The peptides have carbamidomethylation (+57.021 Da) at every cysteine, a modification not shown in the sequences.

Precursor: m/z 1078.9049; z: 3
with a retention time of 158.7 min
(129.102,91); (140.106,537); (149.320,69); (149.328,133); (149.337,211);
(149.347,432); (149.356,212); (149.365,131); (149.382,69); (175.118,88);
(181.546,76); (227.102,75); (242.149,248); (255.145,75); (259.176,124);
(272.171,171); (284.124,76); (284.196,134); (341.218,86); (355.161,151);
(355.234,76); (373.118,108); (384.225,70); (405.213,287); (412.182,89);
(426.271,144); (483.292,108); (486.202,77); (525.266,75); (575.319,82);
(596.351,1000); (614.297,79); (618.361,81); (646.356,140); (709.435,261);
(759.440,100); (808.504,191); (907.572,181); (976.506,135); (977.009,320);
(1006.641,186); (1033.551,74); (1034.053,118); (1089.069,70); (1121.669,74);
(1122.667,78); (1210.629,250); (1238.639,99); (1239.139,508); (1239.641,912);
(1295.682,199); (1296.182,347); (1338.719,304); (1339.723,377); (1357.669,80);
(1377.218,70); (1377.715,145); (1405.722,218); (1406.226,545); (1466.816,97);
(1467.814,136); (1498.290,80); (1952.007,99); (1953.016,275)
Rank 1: AAVK(prop)GYLGPEQLPDCLKGCDVVVIPAGVPR
Probability: 90%
Not ruled out: none in contention
Chemical formula: C144H236N38O42S2
Calculated monoisotopic mass: 3233.6941 Da
Precursor mass error: -0.4 ppm
Explained intensity: 45%
Backbone bonds with an ion: 16 of 29
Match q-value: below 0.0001
From protein: Malate dehydrogenase, mitochondrial (MDH2, P40926)
Organism: Homo sapiens
Residues the ladder does not order: A1-V3, G8-L12, P13-L16, G18-C19, P25-V28
Matched peaks: 175.118 = y1, 242.149 = b3, 255.145 = y2-NH3, 272.171 = y2, 284.124 = internal GPE, 341.218 = internal VK(prop)G, 355.161 = internal PEQ, 355.234 = internal AVK(prop), 373.118 = internal PDC, 405.213 = internal K(prop)GY, 412.182 = internal GPEQ, 426.271 = b4, 483.292 = b5, 486.202 = internal LPDC, 596.351 = y6, 614.297 = internal PDCLK, 618.361 = a6, 646.356 = b6, 709.435 = y7, 759.440 = b7, 808.504 = y8, 907.572 = y9, 976.506 = y18²⁺, 1006.641 = y10, 1121.669 = y11, 1122.667 = y11 isotope, 1238.639 = y23²⁺, 1338.719 = y13, 1339.723 = y13 isotope, 1466.816 = y14, 1467.814 = y14 isotope, 1952.007 = y18

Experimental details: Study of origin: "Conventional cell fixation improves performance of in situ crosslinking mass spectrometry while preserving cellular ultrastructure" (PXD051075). The study's record names Escherichia coli and Homo sapiens. Experimental condition: strain: A549; material: cells; treatment: no fixation; dose: 1 mM labeling reagent; time: 30 min labeling; medium: Ham's F-12K with 10% FBS. Protein digestion was performed with trypsin. The measurements used Orbitrap Eclipse as the mass spectrometer and HCD for fragmentation.